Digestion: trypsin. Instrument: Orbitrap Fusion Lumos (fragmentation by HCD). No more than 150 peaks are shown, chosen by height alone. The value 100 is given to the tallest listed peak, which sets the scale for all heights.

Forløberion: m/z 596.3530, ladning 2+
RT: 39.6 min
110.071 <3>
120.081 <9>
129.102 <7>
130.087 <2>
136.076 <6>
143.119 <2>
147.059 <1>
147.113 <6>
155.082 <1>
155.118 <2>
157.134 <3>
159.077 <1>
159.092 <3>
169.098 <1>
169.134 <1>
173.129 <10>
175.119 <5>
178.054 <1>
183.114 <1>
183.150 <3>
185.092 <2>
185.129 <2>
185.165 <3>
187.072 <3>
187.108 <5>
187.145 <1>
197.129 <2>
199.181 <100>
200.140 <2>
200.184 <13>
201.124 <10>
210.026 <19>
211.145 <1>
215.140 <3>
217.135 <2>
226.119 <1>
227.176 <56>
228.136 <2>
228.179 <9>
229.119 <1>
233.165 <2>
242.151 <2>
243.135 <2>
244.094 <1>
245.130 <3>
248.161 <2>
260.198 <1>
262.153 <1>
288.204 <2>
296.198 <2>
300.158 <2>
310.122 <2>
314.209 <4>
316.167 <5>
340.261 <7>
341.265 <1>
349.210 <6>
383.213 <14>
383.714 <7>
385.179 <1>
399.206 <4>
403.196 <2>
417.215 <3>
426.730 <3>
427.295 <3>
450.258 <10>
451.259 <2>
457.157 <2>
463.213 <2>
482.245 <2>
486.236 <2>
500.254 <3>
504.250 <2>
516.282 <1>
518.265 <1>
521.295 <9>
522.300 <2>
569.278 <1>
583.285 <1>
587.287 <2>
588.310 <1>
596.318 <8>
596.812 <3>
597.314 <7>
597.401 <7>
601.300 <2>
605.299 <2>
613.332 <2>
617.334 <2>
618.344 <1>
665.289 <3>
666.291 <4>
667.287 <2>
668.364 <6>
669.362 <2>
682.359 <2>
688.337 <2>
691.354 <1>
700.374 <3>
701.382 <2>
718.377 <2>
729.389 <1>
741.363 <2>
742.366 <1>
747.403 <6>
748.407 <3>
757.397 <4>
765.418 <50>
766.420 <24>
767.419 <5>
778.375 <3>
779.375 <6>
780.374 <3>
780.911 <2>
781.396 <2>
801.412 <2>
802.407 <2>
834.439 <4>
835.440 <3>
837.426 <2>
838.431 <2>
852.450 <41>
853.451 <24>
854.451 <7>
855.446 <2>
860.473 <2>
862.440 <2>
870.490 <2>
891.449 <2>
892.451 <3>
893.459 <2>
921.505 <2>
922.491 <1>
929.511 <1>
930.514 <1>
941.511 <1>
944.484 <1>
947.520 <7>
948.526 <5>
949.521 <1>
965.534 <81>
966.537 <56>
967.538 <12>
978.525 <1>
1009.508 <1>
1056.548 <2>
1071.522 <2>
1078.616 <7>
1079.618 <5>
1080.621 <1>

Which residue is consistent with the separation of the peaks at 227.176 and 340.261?
Here the gap is 113.085, a match for leucine or isoleucine (L/I) with its residue mass of 113.084.

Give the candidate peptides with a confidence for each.
IILSPFATTTK
Reliability: very high, 99%

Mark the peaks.
ion	m/z
F immonium	120.08
y1-18	129.10
y1-17	130.09
y1	147.11
internal-LS-28	173.13
internal-LS-18	183.11
internal-SP	185.09
a2	199.18
a2 iso1	200.18
internal-LS	201.12
internal-PF-28	217.14
b2	227.18
b2 iso1	228.18
internal-PF	245.13
y2	248.16
internal-ILS-18	296.20
internal-ILS	314.21
internal-PFA	316.17
b3	340.26
b3 iso1	341.27
y3	349.21
y7^2+	383.21
y7^2+ iso1	383.71
internal-SPFA	403.20
internal-PFAT	417.22
y8^2+	426.73
b4	427.30
y4	450.26
y4 iso1	451.26
internal-PFATT	518.27
y5	521.30
y5 iso1	522.30
y6	668.36
y6 iso1	669.36
y7-18	747.40
y7-18 iso1	748.41
y7	765.42
y7 iso1	766.42
y7 iso2	767.42
y8-18	834.44
y8-18 iso1	835.44
y8	852.45
y8 iso1	853.45
y8 iso2	854.45
y9-18	947.52
y9-18 iso1	948.53
y9-18 iso2	949.52
y9	965.53
y9 iso1	966.54
y9 iso2	967.54
y10	1078.62
y10 iso1	1079.62
y10 iso2	1080.62

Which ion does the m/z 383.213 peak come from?
Assignment for m/z 383.213: y7^2+, i.e. the last 7 residues (PFATTTK), charge 2+.

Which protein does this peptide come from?
SH3 domain-binding protein 4 (SH3BP4, Q9P0V3), residues 634 to 644.

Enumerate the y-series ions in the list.
y1, y2, y3, y4, y5, y6, y7, y8, y9 and y10.

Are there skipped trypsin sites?
None.